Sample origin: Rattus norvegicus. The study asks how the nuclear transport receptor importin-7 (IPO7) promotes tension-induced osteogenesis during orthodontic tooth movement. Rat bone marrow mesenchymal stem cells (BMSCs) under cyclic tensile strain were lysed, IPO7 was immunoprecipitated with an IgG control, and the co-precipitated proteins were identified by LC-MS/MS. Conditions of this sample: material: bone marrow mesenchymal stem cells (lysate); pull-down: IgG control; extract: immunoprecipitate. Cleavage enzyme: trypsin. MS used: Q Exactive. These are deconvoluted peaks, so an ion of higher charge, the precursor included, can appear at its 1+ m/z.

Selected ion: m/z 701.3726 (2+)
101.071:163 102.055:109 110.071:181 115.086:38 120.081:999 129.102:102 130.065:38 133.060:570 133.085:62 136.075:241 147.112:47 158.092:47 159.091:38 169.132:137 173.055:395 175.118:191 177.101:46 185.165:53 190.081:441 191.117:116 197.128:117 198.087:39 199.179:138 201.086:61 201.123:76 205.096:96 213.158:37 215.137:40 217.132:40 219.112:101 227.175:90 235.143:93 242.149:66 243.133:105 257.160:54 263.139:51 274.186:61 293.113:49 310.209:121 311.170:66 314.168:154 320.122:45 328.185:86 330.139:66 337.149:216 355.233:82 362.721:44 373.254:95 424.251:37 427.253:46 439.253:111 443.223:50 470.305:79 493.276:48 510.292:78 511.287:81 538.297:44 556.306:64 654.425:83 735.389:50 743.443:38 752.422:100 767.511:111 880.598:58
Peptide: LLQSNPVLEAFGN
Match probability: 99%
Calculated monoisotopic mass: 1400.7300 Da
Precursor mass error: +0.5 ppm
Matched intensity: 69%
Backbone bonds with an ion: 7 of 12
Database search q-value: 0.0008
Observed mass: 1400.731 Da
Order taken from the database: S4-N5, P6-V7, L8-A10
Peak labels:
m/z 101.071: imm Q
m/z 102.055: imm E
m/z 120.081: imm F
m/z 133.060: y1
m/z 169.132: int. PV-28
m/z 173.055: y2-17
m/z 177.101: int. FG-28
m/z 185.165: int. VL-28
m/z 190.081: y2
m/z 191.117: int. AF-28
m/z 197.128: int. PV
m/z 199.179: a2
m/z 201.086: int. EA
m/z 205.096: int. FG
m/z 213.158: int. VL
m/z 215.137: int. LE-28
m/z 219.112: int. AF
m/z 227.175: b2
m/z 242.149: int. LQ
m/z 243.133: int. LE
m/z 310.209: int. PVL
m/z 311.170: int. NPV
m/z 314.168: int. LEA
m/z 320.122: y3-17
m/z 330.139: int. QSN
m/z 337.149: y3
m/z 355.233: b3
m/z 424.251: b4-18
m/z 439.253: int. PVLE
m/z 443.223: int. LQSN
m/z 510.292: int. PVLEA
m/z 538.297: b5-18
m/z 556.306: b5
m/z 752.422: b7